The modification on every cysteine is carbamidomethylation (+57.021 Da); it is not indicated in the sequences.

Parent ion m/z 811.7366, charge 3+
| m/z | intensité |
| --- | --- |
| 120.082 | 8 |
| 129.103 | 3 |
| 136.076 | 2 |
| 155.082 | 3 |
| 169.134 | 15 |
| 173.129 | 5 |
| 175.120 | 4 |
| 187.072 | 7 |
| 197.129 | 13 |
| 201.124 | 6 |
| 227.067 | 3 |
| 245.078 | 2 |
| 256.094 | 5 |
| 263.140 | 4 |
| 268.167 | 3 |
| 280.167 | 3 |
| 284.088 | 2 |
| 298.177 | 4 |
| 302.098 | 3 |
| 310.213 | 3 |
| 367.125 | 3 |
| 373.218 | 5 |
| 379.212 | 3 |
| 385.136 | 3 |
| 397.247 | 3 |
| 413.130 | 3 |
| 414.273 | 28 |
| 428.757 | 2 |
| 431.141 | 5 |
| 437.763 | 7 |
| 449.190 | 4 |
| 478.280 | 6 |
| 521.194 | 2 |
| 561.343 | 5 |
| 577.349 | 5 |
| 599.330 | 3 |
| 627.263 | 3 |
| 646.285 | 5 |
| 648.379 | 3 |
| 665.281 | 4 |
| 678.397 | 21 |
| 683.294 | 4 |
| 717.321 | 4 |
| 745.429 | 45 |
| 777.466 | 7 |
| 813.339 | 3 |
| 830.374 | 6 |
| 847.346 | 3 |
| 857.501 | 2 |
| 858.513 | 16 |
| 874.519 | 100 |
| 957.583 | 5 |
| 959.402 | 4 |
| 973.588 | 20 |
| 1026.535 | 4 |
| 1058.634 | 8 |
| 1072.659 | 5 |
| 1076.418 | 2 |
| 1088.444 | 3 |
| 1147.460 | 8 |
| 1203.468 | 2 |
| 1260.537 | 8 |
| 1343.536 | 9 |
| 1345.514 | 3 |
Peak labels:
175.120,y1 +R
379.212,y3 +GF
478.280,y4 +V
577.349,y5 +V
678.397,y6 +T
777.466,y7 +V
874.519,y8 +P
437.763,y8++
973.588,y9 +V
1072.659,y10 +V
449.190,b4
683.294,b6 +SF
959.402,b8 +FE
1088.444,b9 +E
1203.468,b10 +D
428.757,y8-H2O++
665.281,b6-H2O
1343.536,b12-H2O
169.134,internal-VP-CO
173.129,internal-TV-CO
197.129,internal-VP
201.124,internal-TV
227.067,internal-ED-H2O
245.078,internal-ED
280.167,internal-PVT-H2O
284.088,internal-EDG-H2O
298.177,internal-PVT
302.098,internal-EDG
397.247,internal-TVVP
431.141,internal-EEDG
521.194,internal-FEED
120.082,Imm-F
Sequence: LGMM[Oxidation]SFFEEDGTVVPVTVVGFR 0.55; alternatively LGM[Oxidation]MSFFEEDGTVVPVTVVGFR 0.45
Too few site-determining ions to place the modification firmly.

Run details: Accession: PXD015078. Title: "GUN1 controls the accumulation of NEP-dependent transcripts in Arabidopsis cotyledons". Sample from Arabidopsis thaliana. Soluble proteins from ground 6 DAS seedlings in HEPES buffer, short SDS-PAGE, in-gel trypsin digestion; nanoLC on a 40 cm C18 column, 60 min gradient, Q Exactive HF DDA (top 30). Sample conditions: strain: Col-0; genotype: wild type; material: seedlings (cotyledons); treatment: none (no lincomycin); time: 6 days after sowing; extract: soluble protein fraction. The peptides come from proteins digested with trypsin.